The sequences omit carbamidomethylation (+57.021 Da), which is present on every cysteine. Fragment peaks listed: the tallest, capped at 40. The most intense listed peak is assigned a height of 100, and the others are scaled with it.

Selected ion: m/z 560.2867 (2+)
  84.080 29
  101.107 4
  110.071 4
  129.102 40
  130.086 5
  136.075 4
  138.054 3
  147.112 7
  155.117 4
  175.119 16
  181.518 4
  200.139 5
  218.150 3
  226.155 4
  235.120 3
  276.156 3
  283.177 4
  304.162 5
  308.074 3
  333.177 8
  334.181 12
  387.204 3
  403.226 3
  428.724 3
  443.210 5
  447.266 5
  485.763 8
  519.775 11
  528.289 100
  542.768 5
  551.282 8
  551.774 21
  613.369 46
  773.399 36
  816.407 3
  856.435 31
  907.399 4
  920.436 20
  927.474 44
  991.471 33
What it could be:
#1 KAM(ox)CPIVER	99%
PTMs: oxidation on M3 | Theoretical neutral mass: 1118.5576 Da | Intensity explained: 74% | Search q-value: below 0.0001 | Protein's organism: Toxoplasma gondii | Residues the ladder does not order: P5-I6
Peak labels:
175.119 y1+
304.162 y2+
403.226 y3+
613.369 y5+
773.399 y6+
387.204 y6++
920.436 y7+
991.471 y8+
200.139 b2+
816.407 b7+
856.435 y7-CH4SO+
927.474 y8-CH4SO+
283.177 b3-CH4SO+
443.210 b4-CH4SO+
101.107 a1+
528.289 prec-CH4SO++
551.282 prec-H2O++
551.774 prec-NH3++
84.080 imm K-NH3

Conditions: Species: Toxoplasma gondii ME49. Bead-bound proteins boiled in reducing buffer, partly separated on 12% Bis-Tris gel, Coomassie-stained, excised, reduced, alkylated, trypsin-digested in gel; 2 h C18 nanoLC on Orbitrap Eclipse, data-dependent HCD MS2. Experimental condition: strain: ME49; extract: in-gel tryptic digest. The proteins had been digested by trypsin. Which instrument? Orbitrap Eclipse.